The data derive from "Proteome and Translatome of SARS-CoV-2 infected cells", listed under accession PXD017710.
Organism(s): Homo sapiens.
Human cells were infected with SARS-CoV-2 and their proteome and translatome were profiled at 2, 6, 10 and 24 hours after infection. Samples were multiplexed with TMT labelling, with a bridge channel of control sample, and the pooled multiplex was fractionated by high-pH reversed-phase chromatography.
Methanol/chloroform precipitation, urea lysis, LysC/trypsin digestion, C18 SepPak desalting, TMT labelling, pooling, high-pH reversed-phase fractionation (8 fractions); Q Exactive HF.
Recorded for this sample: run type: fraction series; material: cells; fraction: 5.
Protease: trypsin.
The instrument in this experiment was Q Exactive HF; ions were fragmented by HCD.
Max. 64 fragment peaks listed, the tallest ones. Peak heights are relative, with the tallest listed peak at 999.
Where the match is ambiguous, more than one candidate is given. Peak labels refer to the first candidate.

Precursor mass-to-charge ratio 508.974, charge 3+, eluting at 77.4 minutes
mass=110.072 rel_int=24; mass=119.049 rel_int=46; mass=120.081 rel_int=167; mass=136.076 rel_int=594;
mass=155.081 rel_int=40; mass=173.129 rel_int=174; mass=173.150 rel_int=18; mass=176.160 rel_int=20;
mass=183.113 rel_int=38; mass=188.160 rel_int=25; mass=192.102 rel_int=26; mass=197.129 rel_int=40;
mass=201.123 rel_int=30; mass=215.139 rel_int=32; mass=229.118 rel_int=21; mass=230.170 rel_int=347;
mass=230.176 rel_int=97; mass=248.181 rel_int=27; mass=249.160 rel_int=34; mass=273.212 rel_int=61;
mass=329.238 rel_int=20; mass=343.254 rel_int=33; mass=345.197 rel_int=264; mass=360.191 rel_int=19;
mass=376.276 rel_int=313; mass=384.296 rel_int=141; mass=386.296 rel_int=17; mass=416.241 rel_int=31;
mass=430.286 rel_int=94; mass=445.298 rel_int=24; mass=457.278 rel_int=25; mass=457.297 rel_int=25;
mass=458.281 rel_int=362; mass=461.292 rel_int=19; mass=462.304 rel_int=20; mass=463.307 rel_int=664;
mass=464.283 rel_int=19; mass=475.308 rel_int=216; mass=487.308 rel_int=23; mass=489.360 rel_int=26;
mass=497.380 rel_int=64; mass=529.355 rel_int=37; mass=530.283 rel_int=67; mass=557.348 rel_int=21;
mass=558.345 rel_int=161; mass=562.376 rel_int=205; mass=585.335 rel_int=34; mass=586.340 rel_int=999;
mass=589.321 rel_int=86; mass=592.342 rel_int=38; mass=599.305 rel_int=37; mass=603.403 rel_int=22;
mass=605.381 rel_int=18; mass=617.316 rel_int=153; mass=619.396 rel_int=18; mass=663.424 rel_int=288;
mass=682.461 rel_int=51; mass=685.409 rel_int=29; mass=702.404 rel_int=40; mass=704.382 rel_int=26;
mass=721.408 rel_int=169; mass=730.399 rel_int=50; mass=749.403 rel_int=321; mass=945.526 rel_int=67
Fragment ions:
ion	m/z
y1 +K(tmt)	376.276
y2 +S	463.307
y3 +V	562.376
y4 +T	663.424
b1 +(tmt)-D	345.197
b2 +L	458.281
b3 +Q	586.340
b4 +Y	749.403
y2-H2O	445.298
b6-H2O	945.526
a2	430.286
a3	558.345
a4	721.408
TV-CO internal	173.129
TV-H2O internal	183.113
IT-H2O internal	197.129
TV internal	201.123
IT internal	215.139
immonium Y	136.076
whole tag	230.170
First choice: (tmt)-DLQYITVSK(tmt) (0.99)
PTMs: a TMT 6/10/11-plex tag on the N-terminus and a TMT 6/10/11-plex tag on K9
Chemical formula: C64[13C]8H119N13[15N]2O20
Calculated monoisotopic mass: 1523.8965 Da
Share of listed intensity explained: 72%
Bonds covered: 8 of 8
Protein match: Afadin (AFDN, P55196)
Taxon: Homo sapiens